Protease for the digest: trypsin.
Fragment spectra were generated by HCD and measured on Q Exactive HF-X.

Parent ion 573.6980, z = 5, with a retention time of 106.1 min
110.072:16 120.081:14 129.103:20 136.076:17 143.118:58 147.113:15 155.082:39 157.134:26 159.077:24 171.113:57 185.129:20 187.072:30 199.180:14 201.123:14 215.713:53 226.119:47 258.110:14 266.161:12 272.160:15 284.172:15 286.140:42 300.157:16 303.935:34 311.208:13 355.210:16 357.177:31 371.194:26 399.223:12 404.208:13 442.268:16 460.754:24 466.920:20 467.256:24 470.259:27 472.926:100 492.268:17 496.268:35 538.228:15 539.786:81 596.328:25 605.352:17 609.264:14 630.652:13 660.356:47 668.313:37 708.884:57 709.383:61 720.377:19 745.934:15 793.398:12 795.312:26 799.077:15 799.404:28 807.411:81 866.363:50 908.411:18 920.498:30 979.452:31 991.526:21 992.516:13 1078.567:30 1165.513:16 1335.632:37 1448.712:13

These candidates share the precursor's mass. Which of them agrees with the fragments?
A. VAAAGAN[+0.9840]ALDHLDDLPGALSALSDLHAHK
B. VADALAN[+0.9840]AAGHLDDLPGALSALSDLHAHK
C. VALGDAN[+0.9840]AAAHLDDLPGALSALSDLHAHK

The answer is B, VADALAN[+0.9840]AAGHLDDLPGALSALSDLHAHK.

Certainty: 0.85
Fragment matches: 110.072: imm H | 129.103: y(1)-H2O+ | 143.118: a(2)+ | 147.113: y(1)+ | 155.082: internal PG | 157.134: internal AL-CO | 159.077: internal SA | 171.113: b(2)+ | 185.129: internal AL | 187.072: internal AD | 201.123: internal LS | 226.119: internal PGA | 258.110: internal ADA | 266.161: y(2)-H2O+ | 272.160: internal ALS | 284.172: y(2)+ | 286.140: b(3)+ | 300.157: internal DAL | 355.210: y(3)+ | 357.177: b(4)+ | 371.194: internal ADAL | 404.208: y(7)++ | 442.268: a(5)+ | 460.754: y(8)++ | 470.259: b(5)+ | 472.926: y(14)+++ | 492.268: y(4)+ | 496.268: y(9)++ | 539.786: y(10)++ | 596.328: y(11)++ | 605.352: y(5)+ | 660.356: y(13)++ | 668.313: b(14)++ | 708.884: y(14)++ | 709.383: y(14)++ M+1 | 720.377: y(6)+ | 799.077: y(24)+++ | 799.404: y(24)+++ M+1 | 807.411: y(7)+ | 920.498: y(8)+ | 991.526: y(9)+ | 1078.567: y(10)+ | 1335.632: b(14)+ | 1448.712: b(15)+